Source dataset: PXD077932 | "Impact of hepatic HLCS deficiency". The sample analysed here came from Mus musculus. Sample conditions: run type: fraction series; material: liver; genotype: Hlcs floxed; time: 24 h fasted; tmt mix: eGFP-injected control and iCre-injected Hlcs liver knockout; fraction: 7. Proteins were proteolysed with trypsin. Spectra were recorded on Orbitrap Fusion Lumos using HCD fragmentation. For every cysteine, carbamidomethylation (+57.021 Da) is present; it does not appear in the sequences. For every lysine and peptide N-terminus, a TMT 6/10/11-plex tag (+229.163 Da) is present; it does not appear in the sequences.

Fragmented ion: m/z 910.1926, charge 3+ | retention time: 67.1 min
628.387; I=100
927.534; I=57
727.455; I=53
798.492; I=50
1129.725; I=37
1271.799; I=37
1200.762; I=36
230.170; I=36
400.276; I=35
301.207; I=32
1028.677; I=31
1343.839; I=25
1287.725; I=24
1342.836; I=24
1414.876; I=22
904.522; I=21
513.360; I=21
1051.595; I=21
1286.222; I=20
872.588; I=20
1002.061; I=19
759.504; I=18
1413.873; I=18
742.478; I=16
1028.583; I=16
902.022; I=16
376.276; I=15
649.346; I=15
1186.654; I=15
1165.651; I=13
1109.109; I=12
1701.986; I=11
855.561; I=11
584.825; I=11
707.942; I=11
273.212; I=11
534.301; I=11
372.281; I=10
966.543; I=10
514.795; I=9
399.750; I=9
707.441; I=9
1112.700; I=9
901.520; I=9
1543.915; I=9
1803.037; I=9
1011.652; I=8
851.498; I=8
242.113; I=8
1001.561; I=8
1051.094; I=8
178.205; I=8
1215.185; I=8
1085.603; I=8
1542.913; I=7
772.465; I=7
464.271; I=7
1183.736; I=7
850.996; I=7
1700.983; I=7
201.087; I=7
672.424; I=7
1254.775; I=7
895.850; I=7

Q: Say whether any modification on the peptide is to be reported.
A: No, there is none to report.

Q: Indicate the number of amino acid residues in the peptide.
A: Residue count: 24.

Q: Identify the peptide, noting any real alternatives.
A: AVLDVAETGTEAAAATGVIGGIRK
Certainty: 0.99

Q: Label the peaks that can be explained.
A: {"376.276": "y1 +K", "759.504": "y5", "872.588": "y6 +I", "1028.677": "y8 +GV", "1129.725": "y9 +T", "1200.762": "y10 +A", "1271.799": "y11 +A", "1342.836": "y12 +A", "1413.873": "y13 +A", "707.441": "y13²⁺", "1542.913": "y14 +E", "1700.983": "y16 +GT", "850.996": "y16²⁺", "901.520": "y17²⁺ +T", "1001.561": "y19²⁺ +AE", "1051.094": "y20²⁺ +V", "301.207": "b1 +A", "400.276": "b2 +V", "513.360": "b3 +L", "628.387": "b4 +D", "727.455": "b5 +V", "798.492": "b6 +A", "927.534": "b7 +E", "1028.583": "b8 +T", "1085.603": "b9 +G", "1186.654": "b10 +T", "742.478": "y5-NH3", "855.561": "y6-NH3", "1011.652": "y8-NH3", "1112.700": "y9-NH3", "1183.736": "y10-NH3", "1254.775": "y11-NH3", "273.212": "a1", "372.281": "a2", "904.522": "precursor-NH3³⁺", "201.087": "int AE", "230.170": "intact tag", "707.942": "y13²⁺ 13C", "851.498": "y16²⁺ 13C", "902.022": "y17²⁺ 13C", "1002.061": "y19²⁺ 13C", "1343.839": "y12 13C", "1414.876": "y13 13C", "1543.915": "y14 13C", "1701.986": "y16 13C"}

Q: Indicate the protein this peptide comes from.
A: Serine protease inhibitor A3K (Serpina3k, P07759), residues 361 to 384.

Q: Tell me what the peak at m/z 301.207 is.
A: The signal at m/z 301.207 corresponds to b1, namely the first residue (A), charge 1+.

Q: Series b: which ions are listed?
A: b1, b2, b3, b4, b5, b6, b7, b8, b9 and b10.

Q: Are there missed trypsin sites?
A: Count: 1. Location: after R23.